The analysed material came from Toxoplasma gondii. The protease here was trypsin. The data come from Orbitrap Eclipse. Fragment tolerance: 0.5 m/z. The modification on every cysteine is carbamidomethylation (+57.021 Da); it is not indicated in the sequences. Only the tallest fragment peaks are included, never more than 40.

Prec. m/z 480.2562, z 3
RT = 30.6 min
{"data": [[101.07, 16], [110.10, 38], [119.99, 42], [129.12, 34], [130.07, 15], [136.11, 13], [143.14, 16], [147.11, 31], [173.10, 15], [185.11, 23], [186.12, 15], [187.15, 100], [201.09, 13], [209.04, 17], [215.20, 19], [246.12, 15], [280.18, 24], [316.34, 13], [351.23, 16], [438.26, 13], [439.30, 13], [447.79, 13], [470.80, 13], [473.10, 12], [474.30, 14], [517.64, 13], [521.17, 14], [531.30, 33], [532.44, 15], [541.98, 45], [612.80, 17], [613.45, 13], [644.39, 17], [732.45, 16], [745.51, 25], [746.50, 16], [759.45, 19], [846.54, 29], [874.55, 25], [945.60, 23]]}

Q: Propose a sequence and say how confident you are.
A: TLAAHAAEAEEVVK (prob. 0.99)

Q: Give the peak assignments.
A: imm(H) 110.10, y1-H2O 129.12, y1 147.11, a2 187.15, b2 215.20, y2 246.12, y4 474.30, y10++ 541.98, y12++ 612.80, y8 874.55, y9 945.60